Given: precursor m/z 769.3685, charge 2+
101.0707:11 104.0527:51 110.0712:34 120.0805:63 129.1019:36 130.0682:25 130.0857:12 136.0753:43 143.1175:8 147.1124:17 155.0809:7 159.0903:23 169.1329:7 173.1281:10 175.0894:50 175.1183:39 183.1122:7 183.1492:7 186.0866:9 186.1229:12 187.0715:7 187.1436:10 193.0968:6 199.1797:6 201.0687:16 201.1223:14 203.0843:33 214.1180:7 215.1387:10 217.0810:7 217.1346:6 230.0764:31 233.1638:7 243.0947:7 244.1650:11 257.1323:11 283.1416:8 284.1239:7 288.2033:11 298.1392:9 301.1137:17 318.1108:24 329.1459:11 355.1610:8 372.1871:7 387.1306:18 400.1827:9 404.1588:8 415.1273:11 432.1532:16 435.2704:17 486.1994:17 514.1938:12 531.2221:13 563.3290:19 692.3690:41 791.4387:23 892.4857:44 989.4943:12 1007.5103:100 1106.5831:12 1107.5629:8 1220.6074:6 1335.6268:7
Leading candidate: MADNVDTVEQFLR
Estimated confidence: 99%
PTMs: none
Calculated mass: 1536.7242 Da
Cleavages seen: 11 of 12
Measured neutral mass: 1536.722 Da
Identified fragments:
y1 175.1183
y2 288.2033
y3 435.2704
y4 563.3290
y5 692.3690
y6 791.4387
y7 892.4857
y8 1007.5103
y9 1106.5831
b2 203.0843
b3 318.1108
b4 432.1532
b5 531.2221
y8-H2O 989.4943
b4-NH3 415.1273
b5-NH3 514.1938
a2 175.0894
a4 404.1588
TV-CO internal 173.1281
TV-H2O internal 183.1122
NV-CO internal 186.1229
AD internal 187.0715
TV internal 201.1223
NV internal 214.1180
DT internal 217.0810
DN internal 230.0764
ADN internal 301.1137
DNV internal 329.1459
ADNV internal 400.1827
immonium Q 101.0707
immonium M 104.0527
immonium F 120.0805

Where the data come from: Digestion of the proteins employed trypsin. MS/MS on Q Exactive, fragmentation by HCD.